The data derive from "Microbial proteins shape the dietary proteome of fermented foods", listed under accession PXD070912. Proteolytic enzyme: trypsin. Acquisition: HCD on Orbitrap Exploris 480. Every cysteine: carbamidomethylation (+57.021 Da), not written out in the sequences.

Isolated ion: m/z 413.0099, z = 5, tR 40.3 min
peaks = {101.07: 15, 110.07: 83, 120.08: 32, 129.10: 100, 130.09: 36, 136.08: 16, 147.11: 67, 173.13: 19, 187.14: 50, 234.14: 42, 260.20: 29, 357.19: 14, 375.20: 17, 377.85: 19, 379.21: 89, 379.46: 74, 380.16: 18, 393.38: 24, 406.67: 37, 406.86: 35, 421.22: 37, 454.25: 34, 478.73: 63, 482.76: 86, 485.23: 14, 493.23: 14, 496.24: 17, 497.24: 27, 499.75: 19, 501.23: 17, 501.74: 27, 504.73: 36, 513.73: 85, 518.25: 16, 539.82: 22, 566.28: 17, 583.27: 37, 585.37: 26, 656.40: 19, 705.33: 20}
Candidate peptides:
* TIHTYHSEGAGGGHAPDIIK, probability 90%
Modifications: none | Molecular formula: C90H137N27O29 | Calculated monoisotopic mass: 2060.0076 Da | Precursor error: +2.7 ppm | Intensity explained: 47% | Cleavages seen: 9 of 19 | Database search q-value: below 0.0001 | Measured neutral mass: 2060.013 Da
Ions assigned: {"129.10": "y1-H2O", "482.76": "y10++", "513.73": "b9++", "110.07": "immonium H", "147.11": "y1", "187.14": "y3++", "130.09": "y1-NH3", "504.73": "b9-H2O++", "454.25": "y9++", "260.20": "y2", "585.37": "y5", "656.40": "y6", "136.08": "immonium Y", "485.23": "b8++"}